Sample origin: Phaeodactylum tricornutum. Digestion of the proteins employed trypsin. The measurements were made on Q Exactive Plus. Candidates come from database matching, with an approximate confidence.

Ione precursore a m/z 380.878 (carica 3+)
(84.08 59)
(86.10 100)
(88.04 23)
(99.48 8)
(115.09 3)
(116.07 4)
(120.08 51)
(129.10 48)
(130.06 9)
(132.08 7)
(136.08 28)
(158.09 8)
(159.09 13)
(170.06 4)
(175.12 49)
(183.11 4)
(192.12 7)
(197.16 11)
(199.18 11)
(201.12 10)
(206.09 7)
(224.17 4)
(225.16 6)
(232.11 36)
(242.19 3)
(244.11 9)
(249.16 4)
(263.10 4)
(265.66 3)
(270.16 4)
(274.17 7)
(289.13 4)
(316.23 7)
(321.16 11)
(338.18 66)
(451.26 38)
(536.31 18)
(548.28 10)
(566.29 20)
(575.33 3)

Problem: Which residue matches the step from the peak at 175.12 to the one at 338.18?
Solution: Gap 163.06: tyrosine (Y), residue mass 163.06.

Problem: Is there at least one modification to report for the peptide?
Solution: Modifications to report: none.

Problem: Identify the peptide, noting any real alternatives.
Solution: KIWFDLYR
Conf.: 99%

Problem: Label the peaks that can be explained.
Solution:
175.12 → y1 +R
338.18 → y2 +Y
451.26 → y3 +L
566.29 → y4 +D
242.19 → b2 +KI
575.33 → b4 +WF
158.09 → y1-17
321.16 → y2-17
548.28 → y4-18
224.17 → b2-18
225.16 → b2-17
263.10 → internal-FD
84.08 → K-17 immonium
86.10 → L/I immonium
88.04 → D immonium
120.08 → F immonium
136.08 → Y immonium
159.09 → W immonium